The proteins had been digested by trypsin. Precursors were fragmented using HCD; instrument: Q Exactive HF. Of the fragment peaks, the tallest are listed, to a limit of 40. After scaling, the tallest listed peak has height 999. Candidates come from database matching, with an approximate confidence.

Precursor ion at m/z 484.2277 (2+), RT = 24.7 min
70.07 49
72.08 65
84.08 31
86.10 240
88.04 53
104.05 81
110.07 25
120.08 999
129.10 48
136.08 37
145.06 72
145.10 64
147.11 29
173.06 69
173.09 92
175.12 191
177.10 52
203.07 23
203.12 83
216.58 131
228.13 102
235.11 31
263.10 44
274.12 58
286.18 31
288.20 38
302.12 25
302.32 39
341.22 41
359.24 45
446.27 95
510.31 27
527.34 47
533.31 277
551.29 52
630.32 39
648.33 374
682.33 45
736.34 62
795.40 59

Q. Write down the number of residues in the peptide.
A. The peptide has 9 residues.

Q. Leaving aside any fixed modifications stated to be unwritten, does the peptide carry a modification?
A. No, none to report.

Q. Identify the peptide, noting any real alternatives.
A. {"DGFDSSALR": 0.99}

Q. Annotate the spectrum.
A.
175.12  y1
288.20  y2
359.24  y3
446.27  y4
533.31  y5
648.33  y6
795.40  y7
173.06  b2
630.32  y6-H2O
302.12  b3-H2O
88.04  a1
145.06  a2
203.07  internal-DS
235.11  internal-FD-CO
263.10  internal-FD
86.10  immonium L/I
120.08  immonium F